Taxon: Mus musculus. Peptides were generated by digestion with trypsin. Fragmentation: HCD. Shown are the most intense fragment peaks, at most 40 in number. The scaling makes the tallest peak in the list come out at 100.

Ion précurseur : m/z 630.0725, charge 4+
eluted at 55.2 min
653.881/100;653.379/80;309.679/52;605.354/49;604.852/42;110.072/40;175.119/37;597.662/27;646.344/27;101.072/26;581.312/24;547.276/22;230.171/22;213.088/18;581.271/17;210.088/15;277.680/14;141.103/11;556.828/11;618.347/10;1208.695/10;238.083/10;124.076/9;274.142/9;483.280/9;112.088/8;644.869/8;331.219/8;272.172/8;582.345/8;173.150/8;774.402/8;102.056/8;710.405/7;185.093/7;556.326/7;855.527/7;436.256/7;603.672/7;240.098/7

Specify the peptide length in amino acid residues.
The peptide has 18 residues.

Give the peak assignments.
y1 +R 175.119
y5 855.527
y8++ +AAN 556.326
y9 +P 1208.695
y9++ 604.852
y10++ +P 653.379
b1 +(+229.16)-T 331.219
y10-NH3++ 644.869
b3-H3PO4 547.276
b4-H3PO4 646.344
b5-H3PO4 774.402
imm(Q) 101.072
imm(E) 102.056
imm(R-NH3) 112.088
whole tag 230.171
y9++ M+1 605.354
y10++ M+1 653.881

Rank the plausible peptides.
{"(+229.16)-TM(+15.99)S(+79.97)VQQPDPPAANPK(+229.16)PER": "95%"}